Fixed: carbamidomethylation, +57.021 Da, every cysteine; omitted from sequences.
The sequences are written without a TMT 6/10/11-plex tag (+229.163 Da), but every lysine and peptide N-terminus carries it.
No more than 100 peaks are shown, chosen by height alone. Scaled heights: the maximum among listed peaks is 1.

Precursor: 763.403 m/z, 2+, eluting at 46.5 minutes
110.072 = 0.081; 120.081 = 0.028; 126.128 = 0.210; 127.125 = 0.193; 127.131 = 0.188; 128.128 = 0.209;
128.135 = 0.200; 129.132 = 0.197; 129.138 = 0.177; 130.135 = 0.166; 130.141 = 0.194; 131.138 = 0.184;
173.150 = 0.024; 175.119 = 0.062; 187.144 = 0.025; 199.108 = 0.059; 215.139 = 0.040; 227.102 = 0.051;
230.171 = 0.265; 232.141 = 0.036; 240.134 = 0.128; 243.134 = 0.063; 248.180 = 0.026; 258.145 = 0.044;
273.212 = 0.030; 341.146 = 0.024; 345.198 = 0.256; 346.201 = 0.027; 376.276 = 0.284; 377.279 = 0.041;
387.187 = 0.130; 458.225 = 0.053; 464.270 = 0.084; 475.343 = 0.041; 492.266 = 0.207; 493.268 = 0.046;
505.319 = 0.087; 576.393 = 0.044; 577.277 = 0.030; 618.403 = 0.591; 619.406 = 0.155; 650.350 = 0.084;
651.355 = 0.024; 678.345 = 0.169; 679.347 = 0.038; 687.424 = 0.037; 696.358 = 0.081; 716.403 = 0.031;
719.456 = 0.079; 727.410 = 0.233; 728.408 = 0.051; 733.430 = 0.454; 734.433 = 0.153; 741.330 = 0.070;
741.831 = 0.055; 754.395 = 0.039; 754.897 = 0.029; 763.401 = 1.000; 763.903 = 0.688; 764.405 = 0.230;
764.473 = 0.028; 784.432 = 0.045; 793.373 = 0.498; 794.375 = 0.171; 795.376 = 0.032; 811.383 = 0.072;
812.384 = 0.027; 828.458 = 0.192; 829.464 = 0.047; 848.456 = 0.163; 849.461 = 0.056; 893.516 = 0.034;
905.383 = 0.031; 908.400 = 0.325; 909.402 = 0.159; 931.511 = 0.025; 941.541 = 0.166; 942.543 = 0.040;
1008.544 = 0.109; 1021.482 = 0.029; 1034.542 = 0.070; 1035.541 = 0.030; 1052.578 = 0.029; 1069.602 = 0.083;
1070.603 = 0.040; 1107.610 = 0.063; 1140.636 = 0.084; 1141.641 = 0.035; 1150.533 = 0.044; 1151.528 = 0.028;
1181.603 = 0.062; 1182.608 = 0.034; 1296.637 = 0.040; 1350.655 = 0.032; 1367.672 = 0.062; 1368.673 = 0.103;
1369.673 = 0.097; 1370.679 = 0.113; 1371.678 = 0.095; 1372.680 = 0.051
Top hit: DFWDN(deam)LEK [near certain]
Monoisotopic mass: 1524.7866 Da
Matched intensity: 73%
Backbone bonds with an ion: 7 of 7
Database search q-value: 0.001
Observed mass: 1524.791 Da
Marked peaks: 120.081 = F immonium | 126.128 = tag reporter | 127.125 = tag reporter | 127.131 = tag reporter | 128.128 = tag reporter | 128.135 = tag reporter | 129.132 = tag reporter | 129.138 = tag reporter | 130.135 = tag reporter | 130.141 = tag reporter | 131.138 = tag reporter | 215.139 = int(LE-28) | 230.171 = whole tag | 243.134 = int(LE) | 345.198 = b1 | 346.201 = b1 isotope | 376.276 = y1 | 377.279 = y1 isotope | 464.270 = a2 | 492.266 = b2 | 493.268 = b2 isotope | 505.319 = y2 | 618.403 = y3 | 619.406 = y3 isotope | 650.350 = a3 | 651.355 = a3 isotope | 678.345 = b3 | 679.347 = b3 isotope | 716.403 = y4-17 | 733.430 = y4 | 734.433 = y4 isotope | 754.395 = p-18(2+) | 754.897 = p-18(2+) isotope | 763.401 = p(2+) | 763.903 = p(2+) isotope | 764.405 = p(2+) 2nd isotope | 793.373 = b4 | 794.375 = b4 isotope | 795.376 = b4 2nd isotope | 848.456 = y5 | 849.461 = y5 isotope | 908.400 = b5 | 909.402 = b5 isotope | 1021.482 = b6 | 1034.542 = y6 | 1035.541 = y6 isotope | 1150.533 = b7 | 1151.528 = b7 isotope | 1181.603 = y7 | 1182.608 = y7 isotope

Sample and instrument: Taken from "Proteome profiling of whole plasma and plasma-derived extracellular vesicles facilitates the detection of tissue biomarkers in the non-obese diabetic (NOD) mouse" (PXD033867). Material from Mus musculus was analysed. Plasma from pre-diabetic NOD mice (a type 1 diabetes model) was profiled as whole depleted plasma and as plasma-derived extracellular vesicle fractions. The aim was to test whether parallel analysis increases proteome depth and helps find tissue-enriched proteins. The sample: strain: NOD; fraction: HiRIEF fraction 01. The peptides result from digestion with trypsin. Spectra were acquired by HCD fragmentation; the instrument was Q Exactive HF.